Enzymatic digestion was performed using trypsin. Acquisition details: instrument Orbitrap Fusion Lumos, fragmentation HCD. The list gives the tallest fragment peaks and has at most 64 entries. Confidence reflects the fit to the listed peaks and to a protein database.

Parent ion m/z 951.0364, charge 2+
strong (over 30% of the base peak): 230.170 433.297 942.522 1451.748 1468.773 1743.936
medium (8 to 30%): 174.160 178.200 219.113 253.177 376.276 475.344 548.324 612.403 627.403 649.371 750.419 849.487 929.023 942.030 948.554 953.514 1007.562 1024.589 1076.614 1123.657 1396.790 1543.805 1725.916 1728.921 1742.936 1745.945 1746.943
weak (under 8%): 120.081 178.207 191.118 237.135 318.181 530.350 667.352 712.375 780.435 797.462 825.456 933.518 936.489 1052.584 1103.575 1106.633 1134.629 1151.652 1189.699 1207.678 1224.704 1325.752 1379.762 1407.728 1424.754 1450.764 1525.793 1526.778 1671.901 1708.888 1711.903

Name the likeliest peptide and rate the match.
1. RPNSGSLIQVVTTDGK(tmt) - confident, 99%

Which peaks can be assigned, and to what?
b14 at 1468.773, y2 at 433.297, precursor-NH3^2+ at 942.522, tag ion at 230.170, b14-NH3 at 1451.748, y1 at 376.276, precursor-H2O^2+ at 942.030, y5 at 750.419, a11 at 1123.657, y6 at 849.487, a10 at 1024.589, y7 at 948.554, y4 at 649.371, y3 at 548.324, y8 at 1076.614, b9 at 953.514, b11 at 1151.652, a8 at 797.462, y9 at 1189.699, b8 at 825.456, b10 at 1052.584, b14-H2O at 1450.764, b15 at 1525.793, b7 at 712.375, b9-NH3 at 936.489, b11-NH3 at 1134.629, b2-NH3 at 237.135